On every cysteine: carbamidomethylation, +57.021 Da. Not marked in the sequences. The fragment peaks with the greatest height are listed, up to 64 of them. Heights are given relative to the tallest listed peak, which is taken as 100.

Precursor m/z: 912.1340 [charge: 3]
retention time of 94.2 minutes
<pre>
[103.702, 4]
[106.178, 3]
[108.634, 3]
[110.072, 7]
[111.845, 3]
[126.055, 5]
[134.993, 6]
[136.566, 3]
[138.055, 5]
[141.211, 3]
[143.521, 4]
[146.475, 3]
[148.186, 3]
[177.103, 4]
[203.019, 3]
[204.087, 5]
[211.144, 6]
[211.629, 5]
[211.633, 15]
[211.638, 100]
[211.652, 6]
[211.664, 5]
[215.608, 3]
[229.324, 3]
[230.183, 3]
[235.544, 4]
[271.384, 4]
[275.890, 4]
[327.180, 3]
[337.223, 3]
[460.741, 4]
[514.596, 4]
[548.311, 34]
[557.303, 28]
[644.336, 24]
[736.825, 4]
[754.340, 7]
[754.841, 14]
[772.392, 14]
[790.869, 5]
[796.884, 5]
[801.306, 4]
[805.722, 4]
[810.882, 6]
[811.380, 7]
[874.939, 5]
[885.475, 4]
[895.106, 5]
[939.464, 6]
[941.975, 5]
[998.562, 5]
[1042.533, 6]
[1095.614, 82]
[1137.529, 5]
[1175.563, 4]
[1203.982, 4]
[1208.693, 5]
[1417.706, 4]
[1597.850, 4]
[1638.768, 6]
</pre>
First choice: NSQPHSPTSSLTSGGSLPLLQSPPSTR selected as M+1, good, 90%
Modifications: none
Calculated monoisotopic mass: 2732.3729 Da
Explained intensity: 47%
Bond coverage: 8 of 26
Protein match: Angiomotin (AMOT, Q4VCS5)
Observed mass: 2733.380 Da (M+1 peak)
Stretches of unproven order: N1-L11, T12-S16, P23-R27
Interpreted peaks:
y5: 557.303
y6: 644.336
y7: 772.392
y8: 885.475
y9: 998.562
y10: 1095.614
y10^2: 548.311
y11: 1208.693
y16: 1597.850
b17: 1638.768
b16-18^2: 754.340
b17-18^2: 810.882
b17-17^2: 811.380
internal-LP: 211.144
imm H: 110.072
b16-18^2 M+1: 754.841

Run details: Origin (species): Homo sapiens. Sample conditions: strain: U2OS; material: cells; extract: SUMO-modified peptides enriched; method: Q Exactive HF, unfractionated; fraction: unfractionated. The enzyme used for digestion was trypsin. The method of fragmentation was HCD.